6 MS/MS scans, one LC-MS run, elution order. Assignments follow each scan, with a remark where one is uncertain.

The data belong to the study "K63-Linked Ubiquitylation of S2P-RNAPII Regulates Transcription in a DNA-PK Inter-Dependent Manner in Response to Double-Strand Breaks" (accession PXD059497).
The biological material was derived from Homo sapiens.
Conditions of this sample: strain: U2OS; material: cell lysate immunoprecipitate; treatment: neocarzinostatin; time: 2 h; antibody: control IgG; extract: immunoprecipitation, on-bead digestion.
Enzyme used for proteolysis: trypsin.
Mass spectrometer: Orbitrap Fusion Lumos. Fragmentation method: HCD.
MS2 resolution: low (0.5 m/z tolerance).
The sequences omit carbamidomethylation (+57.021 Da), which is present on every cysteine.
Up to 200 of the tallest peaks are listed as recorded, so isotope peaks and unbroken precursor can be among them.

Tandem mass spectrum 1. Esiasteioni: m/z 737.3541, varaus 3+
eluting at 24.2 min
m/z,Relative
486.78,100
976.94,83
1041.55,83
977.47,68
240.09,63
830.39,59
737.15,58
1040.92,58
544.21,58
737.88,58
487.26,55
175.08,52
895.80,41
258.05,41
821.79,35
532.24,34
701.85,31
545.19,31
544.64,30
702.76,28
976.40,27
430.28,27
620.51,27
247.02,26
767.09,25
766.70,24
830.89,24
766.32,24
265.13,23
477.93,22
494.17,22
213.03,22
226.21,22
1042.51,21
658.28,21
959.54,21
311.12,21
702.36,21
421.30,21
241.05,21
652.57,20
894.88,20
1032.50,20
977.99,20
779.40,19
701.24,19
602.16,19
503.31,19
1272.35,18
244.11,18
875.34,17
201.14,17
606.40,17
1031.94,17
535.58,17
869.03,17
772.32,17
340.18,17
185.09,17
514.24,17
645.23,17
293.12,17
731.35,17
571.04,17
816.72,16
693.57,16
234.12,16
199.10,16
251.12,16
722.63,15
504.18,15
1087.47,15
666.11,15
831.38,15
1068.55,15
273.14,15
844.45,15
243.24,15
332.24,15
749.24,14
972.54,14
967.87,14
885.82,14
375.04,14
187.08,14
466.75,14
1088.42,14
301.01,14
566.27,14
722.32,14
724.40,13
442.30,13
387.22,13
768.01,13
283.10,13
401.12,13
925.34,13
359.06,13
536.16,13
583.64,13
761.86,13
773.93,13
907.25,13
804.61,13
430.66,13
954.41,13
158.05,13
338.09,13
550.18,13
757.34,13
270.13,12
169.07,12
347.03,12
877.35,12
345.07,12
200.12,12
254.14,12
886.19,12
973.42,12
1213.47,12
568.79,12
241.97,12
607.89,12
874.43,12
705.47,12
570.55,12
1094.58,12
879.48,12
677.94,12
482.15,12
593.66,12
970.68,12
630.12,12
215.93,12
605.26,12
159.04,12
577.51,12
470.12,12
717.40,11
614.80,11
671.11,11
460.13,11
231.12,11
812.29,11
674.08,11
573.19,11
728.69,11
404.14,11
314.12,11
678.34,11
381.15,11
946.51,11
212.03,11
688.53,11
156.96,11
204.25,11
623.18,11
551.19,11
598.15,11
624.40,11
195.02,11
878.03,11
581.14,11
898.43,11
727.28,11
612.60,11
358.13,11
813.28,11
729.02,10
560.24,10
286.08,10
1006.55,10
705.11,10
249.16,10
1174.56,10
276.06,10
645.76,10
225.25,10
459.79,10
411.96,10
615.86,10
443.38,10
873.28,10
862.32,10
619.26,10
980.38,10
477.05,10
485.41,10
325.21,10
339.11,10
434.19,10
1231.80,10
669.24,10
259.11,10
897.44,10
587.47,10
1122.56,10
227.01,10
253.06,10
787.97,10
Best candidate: KEYEQELSDDLHVERYR as its M+1 isotope
Certainty: confident, 98%
Alternative assignments: none
Protein match: Large ribosomal subunit protein mL55 (MRPL55, Q7Z7F7) | Observed mass: 2209.040 Da (M+1 peak) | Order taken from the database: L7-D9, L11-H12
Assigned peaks: 175.08 = y1, 240.09 = b2-H2O, 258.05 = b2, 338.09 = y2, 421.30 = b3, 486.78 = y7^2, 494.17 = y3, 532.24 = b4-H2O, 544.21 = y8^2, 550.18 = b4, 623.18 = y4, 678.34 = b5, 701.85 = y11^2, 722.32 = y5, 830.39 = y13^2, 972.54 = y7, 976.94 = y15^2, 1040.92 = y16^2, 1087.47 = y8, 1122.56 = b9

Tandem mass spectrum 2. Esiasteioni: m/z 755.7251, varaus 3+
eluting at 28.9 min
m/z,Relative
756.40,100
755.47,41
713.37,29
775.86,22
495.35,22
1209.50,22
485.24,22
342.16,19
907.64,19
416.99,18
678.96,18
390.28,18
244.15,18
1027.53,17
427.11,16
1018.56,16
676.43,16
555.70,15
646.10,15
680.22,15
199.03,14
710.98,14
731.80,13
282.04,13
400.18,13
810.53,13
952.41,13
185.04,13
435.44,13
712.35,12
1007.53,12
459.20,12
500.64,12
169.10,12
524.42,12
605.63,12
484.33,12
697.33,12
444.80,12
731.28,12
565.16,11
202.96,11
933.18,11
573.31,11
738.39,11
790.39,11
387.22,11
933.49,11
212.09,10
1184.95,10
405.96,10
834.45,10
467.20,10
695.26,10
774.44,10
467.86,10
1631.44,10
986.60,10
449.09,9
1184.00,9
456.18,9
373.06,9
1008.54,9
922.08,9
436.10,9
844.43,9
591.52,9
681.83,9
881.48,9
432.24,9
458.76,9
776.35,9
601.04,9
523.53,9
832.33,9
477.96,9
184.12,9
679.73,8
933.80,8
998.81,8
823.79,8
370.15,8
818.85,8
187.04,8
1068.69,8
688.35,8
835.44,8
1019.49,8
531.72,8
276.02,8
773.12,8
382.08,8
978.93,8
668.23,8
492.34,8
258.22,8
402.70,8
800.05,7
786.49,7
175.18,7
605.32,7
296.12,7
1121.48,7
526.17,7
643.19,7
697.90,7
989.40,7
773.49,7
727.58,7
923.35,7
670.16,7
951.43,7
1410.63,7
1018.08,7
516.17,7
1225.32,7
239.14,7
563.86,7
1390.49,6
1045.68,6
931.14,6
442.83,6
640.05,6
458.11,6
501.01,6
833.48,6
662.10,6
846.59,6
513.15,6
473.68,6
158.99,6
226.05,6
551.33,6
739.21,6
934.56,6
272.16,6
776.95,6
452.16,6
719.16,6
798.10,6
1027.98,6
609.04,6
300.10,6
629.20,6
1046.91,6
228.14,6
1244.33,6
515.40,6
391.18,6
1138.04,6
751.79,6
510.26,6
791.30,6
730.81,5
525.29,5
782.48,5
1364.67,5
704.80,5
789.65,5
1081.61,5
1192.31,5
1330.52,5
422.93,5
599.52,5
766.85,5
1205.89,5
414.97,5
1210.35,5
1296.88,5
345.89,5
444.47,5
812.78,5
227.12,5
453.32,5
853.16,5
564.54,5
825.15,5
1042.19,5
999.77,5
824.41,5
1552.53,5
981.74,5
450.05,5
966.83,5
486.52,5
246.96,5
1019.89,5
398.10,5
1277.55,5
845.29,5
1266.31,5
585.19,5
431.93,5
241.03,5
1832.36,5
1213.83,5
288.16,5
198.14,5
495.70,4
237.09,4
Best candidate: GSLELKLFCPSGMMSLIGAPR as its M+1 isotope
Certainty: confident, 99%
Alternative assignments: none
Protein match: Proprotein convertase subtilisin/kexin type 7 (PCSK7, Q16549) | Observed mass: 2264.153 Da (M+1 peak) | Order taken from the database: G1-L3, L5-K6, L7-F8, S11-M13, S15-L16, G18-A19
Assigned peaks: 175.18 = y1, 258.22 = b3, 272.16 = y2, 387.22 = b4, 400.18 = y4, 422.93 = y8^2, 444.80 = b8^2, 495.35 = y5-H2O, 513.15 = y5, 573.31 = b10^2, 609.04 = y12^2, 710.98 = b13^2, 713.37 = y7, 776.35 = b14^2, 818.85 = y15^2, 844.43 = y8, 845.29 = y8 iso1, 933.18 = b17^2, 1045.68 = b20^2

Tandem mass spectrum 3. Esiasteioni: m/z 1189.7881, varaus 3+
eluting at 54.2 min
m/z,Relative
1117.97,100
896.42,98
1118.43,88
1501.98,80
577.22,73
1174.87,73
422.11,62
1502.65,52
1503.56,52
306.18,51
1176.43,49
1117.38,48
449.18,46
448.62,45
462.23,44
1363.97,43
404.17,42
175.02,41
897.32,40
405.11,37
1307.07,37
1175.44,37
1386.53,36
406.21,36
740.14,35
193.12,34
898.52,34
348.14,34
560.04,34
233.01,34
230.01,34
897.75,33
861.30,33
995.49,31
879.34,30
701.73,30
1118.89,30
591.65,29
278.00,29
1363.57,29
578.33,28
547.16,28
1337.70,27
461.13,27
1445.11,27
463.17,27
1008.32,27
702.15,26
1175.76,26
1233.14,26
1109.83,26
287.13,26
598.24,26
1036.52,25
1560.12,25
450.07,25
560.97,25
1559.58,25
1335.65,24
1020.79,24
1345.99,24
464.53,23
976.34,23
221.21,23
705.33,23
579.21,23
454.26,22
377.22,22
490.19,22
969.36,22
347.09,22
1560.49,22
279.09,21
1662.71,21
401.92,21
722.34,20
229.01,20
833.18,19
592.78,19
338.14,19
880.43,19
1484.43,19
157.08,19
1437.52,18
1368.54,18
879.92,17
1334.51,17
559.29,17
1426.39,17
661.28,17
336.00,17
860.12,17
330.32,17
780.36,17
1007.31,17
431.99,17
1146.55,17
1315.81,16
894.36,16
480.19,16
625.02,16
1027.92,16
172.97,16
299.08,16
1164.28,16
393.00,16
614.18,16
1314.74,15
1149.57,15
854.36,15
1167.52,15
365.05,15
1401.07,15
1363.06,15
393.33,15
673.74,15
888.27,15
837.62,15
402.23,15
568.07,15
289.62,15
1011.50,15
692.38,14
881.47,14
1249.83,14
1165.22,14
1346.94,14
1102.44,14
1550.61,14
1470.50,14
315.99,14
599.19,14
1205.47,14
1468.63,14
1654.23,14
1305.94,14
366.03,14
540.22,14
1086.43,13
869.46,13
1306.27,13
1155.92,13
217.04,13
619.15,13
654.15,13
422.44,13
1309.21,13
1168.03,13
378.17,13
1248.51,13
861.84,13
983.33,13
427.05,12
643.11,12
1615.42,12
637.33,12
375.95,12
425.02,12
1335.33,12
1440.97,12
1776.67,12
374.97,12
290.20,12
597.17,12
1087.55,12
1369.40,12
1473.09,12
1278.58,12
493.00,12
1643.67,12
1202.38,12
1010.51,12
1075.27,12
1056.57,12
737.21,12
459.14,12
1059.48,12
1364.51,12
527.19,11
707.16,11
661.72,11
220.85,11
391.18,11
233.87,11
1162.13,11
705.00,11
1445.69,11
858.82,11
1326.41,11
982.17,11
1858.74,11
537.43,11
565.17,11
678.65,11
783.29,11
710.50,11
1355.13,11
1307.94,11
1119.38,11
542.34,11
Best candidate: GGDGYDGGYGGFDDYGGYN(+0.98)NYGYGNDGFDDRMR
Certainty: doubtful, 35%
Alternative assignments: GGDGYDGGYGGFDDYGGYNN(+0.98)YGYGNDGFDDRMR, doubtful, 35%; GGDGYDGGYGGFDDYGGYNNYGYGN(+0.98)DGFDDRMR, doubtful, 10%; GGDGYDGGYGGFDDYGGYNNYGYGNDGFDDRMR as its M+1 isotope, doubtful, 5%
Protein match: Heterogeneous nuclear ribonucleoprotein H3 (HNRNPH3, P31942) | Observed mass: 3566.342 Da
Assigned peaks (top candidate): 157.08 = y1-H2O, 175.02 = y1, 230.01 = b3, 287.13 = b4, 306.18 = y2, 462.23 = y3, 547.16 = b6-H2O, 559.29 = y4-H2O, 565.17 = b6, 577.22 = y4, 578.33 = y4 iso1, 692.38 = y5, 701.73 = y12^2, 896.42 = y7, 897.32 = y7 iso1, 1011.50 = y8, 1036.52 = y18^2, 1117.97 = y19^2, 1175.44 = y20^2, 1233.14 = y21^2, 1363.97 = y24^2, 1445.11 = y25^2, 1501.98 = y27^2, 1559.58 = y28^2, 1776.67 = y15-H2O

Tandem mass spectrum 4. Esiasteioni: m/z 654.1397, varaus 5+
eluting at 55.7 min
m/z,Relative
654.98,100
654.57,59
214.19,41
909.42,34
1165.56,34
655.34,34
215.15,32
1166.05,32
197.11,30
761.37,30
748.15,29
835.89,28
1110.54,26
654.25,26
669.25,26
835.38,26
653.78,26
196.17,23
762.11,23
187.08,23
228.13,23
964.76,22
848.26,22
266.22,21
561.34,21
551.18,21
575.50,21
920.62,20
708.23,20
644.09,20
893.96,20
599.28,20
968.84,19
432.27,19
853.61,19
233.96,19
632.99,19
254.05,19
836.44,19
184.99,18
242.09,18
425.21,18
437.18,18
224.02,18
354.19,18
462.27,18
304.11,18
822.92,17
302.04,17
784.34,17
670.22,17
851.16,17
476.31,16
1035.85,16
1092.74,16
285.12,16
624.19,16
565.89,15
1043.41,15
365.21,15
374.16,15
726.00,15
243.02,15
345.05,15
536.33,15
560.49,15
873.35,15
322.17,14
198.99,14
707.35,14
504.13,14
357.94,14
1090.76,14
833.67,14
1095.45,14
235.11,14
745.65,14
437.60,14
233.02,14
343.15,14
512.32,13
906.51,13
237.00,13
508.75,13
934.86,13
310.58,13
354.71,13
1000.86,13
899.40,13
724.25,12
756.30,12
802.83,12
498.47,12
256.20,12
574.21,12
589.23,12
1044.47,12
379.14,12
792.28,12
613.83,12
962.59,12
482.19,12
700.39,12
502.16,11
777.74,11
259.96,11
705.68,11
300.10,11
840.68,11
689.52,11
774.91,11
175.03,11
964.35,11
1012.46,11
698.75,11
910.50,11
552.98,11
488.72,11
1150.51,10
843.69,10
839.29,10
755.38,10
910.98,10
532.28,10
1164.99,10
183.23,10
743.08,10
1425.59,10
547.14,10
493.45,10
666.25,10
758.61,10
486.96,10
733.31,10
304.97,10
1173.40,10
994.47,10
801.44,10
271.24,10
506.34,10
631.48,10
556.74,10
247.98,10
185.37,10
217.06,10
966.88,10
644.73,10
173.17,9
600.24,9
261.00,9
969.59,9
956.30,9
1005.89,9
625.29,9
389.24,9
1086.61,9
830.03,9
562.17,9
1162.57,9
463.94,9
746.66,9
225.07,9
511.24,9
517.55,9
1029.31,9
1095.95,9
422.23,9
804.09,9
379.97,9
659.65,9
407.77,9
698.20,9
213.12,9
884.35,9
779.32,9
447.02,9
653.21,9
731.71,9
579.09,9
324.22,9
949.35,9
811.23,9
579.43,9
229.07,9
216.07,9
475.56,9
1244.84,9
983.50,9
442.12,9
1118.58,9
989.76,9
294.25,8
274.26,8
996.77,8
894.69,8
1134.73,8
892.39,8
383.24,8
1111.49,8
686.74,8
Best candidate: QLFLDAIHPTEAIFSEDRNTMEPVHKVK as its M+1 isotope
Certainty: confident, 98%
Alternative assignments: none
Protein match: HMG box transcription factor BBX (BBX, Q8WY36) | Observed mass: 3265.662 Da (M+1 peak) | Order taken from the database: Q1-L2, D5-I7, H8-I13, S15-E22, P23-V24, K26-K28
Assigned peaks: 214.19 = a2, 242.09 = b2, 374.16 = y3, 389.24 = b3, 502.16 = b4, 511.24 = y4, 707.35 = y6, 801.44 = b7, 835.89 = y14^2, 909.42 = y15^2, 1118.58 = b10-H2O

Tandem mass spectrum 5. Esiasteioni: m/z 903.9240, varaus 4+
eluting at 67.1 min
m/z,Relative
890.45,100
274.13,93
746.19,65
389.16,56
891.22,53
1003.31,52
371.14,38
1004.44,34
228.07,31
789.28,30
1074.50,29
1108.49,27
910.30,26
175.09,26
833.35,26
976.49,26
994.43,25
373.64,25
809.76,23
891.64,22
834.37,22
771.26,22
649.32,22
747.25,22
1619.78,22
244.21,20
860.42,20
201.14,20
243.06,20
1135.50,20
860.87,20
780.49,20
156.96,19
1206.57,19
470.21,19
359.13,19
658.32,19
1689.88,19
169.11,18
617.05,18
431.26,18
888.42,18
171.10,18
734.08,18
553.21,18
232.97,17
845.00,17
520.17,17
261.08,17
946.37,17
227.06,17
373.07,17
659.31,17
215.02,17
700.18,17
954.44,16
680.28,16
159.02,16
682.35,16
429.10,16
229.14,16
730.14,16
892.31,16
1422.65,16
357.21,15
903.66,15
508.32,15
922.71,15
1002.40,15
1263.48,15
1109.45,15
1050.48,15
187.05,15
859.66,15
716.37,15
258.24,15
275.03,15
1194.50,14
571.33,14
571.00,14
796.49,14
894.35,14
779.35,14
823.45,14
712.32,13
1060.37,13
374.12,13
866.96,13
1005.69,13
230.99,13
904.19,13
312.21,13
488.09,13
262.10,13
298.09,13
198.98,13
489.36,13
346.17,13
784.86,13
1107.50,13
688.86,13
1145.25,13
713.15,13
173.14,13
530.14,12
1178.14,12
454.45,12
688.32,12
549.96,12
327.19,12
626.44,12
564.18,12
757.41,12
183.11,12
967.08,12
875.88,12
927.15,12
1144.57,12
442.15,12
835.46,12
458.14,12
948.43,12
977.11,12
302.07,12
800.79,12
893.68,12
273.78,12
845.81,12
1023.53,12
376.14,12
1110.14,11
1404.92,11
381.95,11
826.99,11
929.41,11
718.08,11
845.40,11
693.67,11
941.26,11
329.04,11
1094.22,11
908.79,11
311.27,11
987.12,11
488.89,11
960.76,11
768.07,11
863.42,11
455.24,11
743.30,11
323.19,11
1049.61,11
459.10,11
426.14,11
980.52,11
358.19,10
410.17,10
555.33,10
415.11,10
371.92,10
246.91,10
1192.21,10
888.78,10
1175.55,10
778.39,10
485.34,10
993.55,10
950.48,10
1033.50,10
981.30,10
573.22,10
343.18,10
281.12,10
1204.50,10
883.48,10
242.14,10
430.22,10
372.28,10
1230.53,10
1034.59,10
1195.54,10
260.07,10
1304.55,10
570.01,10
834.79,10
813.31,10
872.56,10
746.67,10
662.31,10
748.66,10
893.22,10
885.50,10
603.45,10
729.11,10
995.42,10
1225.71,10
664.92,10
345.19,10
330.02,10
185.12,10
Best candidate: EMQVTEAPVTQEAVN(+0.98)GHGALEVDMALGSPEMDVR as its M+1 isotope
Certainty: fairly confident, 85%
Alternative assignments: none
Protein match: DNA-directed RNA polymerase I subunit RPA34 (POLR1G, O15446) | Observed mass: 3611.667 Da (M+1 peak) | Order taken from the database: E1-M2, Q3-A7, P8-M24, M31-D32
Assigned peaks: 175.09 = y1, 243.06 = b2-H2O, 261.08 = b2, 274.13 = y2, 371.14 = b3-H2O or y3-H2O, 389.16 = y3 or b3, 470.21 = b4-H2O, 520.17 = y4, 649.32 = y5, 746.19 = y6, 771.26 = b7-H2O, 789.28 = b7, 833.35 = y7, 890.45 = y8, 1003.31 = y9, 1004.44 = y9 iso1, 1074.50 = y10

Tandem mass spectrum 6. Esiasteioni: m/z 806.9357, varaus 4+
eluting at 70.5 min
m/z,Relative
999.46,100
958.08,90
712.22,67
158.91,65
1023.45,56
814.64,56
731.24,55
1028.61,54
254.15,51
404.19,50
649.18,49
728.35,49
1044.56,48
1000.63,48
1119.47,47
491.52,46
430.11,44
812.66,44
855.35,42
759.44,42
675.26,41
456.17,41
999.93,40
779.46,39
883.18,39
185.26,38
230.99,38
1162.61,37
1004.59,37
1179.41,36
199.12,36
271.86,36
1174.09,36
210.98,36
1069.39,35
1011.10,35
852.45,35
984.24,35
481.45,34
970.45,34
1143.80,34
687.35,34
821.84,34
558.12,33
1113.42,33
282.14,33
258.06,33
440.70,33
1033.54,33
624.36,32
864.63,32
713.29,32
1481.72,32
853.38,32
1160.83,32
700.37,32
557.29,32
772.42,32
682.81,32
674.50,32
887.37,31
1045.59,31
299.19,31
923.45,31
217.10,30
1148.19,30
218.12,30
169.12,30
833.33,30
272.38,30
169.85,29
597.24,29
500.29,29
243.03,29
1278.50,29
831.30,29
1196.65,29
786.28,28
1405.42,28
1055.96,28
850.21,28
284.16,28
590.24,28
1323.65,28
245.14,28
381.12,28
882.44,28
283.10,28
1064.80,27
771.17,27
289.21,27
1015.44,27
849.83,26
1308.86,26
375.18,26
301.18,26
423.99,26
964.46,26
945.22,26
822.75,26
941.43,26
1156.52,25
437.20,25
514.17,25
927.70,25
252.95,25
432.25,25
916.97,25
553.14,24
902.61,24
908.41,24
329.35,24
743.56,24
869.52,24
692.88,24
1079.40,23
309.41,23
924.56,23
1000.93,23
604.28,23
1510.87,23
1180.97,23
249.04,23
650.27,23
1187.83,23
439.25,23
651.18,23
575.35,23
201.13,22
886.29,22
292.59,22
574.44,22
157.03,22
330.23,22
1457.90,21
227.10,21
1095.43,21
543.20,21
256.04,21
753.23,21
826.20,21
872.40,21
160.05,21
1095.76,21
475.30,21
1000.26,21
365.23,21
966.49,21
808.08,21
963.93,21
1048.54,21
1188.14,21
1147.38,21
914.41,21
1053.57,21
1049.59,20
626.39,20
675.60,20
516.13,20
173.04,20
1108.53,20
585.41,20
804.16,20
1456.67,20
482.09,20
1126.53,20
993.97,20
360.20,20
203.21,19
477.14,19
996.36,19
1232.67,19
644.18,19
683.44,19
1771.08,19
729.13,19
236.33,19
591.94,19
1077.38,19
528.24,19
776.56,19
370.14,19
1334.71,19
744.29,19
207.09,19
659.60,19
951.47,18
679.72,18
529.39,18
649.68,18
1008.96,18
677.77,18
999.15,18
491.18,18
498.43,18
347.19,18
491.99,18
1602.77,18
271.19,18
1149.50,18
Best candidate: no confident match
Observed mass: 3223.714 Da